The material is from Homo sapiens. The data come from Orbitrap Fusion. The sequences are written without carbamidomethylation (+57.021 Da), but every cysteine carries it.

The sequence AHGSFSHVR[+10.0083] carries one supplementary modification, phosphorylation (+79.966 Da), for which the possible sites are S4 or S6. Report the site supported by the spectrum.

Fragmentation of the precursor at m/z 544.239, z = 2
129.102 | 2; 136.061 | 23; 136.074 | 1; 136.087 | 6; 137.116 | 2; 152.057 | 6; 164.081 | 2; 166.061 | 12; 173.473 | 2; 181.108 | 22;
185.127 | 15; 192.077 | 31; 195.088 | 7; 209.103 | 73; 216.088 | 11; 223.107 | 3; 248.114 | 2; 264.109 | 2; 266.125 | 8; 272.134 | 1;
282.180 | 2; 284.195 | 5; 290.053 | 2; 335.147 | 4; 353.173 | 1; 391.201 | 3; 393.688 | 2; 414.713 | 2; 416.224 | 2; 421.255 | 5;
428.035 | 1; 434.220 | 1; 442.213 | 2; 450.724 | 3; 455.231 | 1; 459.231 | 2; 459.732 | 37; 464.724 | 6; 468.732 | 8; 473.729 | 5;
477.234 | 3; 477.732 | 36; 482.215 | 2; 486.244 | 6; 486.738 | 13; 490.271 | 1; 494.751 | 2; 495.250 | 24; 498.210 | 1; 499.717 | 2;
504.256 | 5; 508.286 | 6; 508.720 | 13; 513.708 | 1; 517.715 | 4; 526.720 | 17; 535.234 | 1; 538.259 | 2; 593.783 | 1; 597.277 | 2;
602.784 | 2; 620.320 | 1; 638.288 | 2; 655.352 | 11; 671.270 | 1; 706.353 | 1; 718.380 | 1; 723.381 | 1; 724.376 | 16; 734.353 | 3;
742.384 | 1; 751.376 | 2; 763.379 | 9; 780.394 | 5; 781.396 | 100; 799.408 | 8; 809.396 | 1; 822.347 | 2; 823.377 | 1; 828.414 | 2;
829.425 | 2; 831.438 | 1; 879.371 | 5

With the modification on S4 there is a fit to y4 at 508.286 and y5 at 655.352; with it on S6 there is not. Answer: S4 (AHGS[+79.9663]FSHVR[+10.0083]).

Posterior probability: 99%
Peak identities: 781.396 is y7-H3PO4 | 209.103 is b2 | 459.732 is y8-H3PO4^2 | 495.250 is parent-H3PO4^2 | 181.108 is a2 | 724.376 is y6-H3PO4 | 185.127 is y1 | 508.720 is y8^2 | 655.352 is y5 | 266.125 is b3 | 195.088 is int HG | 508.286 is y4 | 421.255 is y3 | 284.195 is y2 | 879.371 is y7 | 335.147 is b4-H3PO4 | 391.201 is y7-H3PO4^2 | 499.717 is y8-H2O^2 | 482.215 is b5-H3PO4 | 248.114 is b3-H2O | 822.347 is y6 | 535.234 is parent-H2O^2 | 490.271 is y4-H2O